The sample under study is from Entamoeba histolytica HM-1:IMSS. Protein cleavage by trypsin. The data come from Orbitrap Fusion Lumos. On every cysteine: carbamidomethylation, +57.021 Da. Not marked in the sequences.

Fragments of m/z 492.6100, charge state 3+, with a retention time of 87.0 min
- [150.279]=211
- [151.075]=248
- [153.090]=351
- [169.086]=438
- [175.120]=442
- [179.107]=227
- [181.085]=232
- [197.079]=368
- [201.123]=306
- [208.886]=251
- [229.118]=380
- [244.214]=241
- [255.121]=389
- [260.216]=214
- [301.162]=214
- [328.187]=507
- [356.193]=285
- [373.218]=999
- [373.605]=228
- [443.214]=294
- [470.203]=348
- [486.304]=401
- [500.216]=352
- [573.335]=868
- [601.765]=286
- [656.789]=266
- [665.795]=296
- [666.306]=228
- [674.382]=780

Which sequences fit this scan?
VDIVDIFTSLPTR - 0.99

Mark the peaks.
175.120 y(1), 373.218 y(3), 486.304 y(4), 573.335 y(5), 674.382 y(6), 328.187 b(3), 356.193 y(3)-NH3, 201.123 SL internal, 229.118 DI internal, 443.214 DIVD internal

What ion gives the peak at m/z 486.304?
It is y(4) at m/z 486.304: the last 4 residues (LPTR), charge 1+.

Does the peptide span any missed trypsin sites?
No, none.

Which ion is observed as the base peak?
The signal at m/z 373.218 is annotated y(3): the last 3 residues (PTR), charge 1+.